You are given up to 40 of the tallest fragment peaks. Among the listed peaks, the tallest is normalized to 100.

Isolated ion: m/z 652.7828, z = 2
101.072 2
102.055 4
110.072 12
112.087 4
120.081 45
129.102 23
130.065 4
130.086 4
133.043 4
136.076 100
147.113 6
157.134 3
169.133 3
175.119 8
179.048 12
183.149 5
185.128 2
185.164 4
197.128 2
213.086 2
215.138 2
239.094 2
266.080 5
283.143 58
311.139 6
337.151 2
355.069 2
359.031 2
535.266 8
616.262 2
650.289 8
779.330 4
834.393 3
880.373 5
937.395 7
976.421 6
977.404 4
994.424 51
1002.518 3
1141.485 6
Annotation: y1 179.048 | y2 266.080 | y4 535.266 | y5 650.289 | y6 779.330 | y7 880.373 | y8 937.395 | y9 994.424 | y10 1141.485 | b2 311.139 | y9-H2O 976.421 | y9-NH3 977.404 | a2 283.143 | imm. E 102.055 | imm. R-NH3 112.087 | imm. F 120.081 | imm. C(cam) 133.043 | imm. Y 136.076
Call: YFGGTEDRLSC(cam)
Probability: 0.99
Modifications: carbamidomethylation on C11; Calculated monoisotopic mass: 1303.5503 Da; Bonds covered: 9 of 10; From protein: Fascin (FSCN1, Q16658); Neutral mass: 1303.551 Da

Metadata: In terms of species, the sample is from Homo sapiens. Sample details: material: lung tissue; clinical group: lung squamous cell carcinoma tumor; method: label-free LC-MS/MS, Q Exactive, basic reversed-phase fractionation; fraction: bRPLC fraction 07. Fragmentation method: HCD.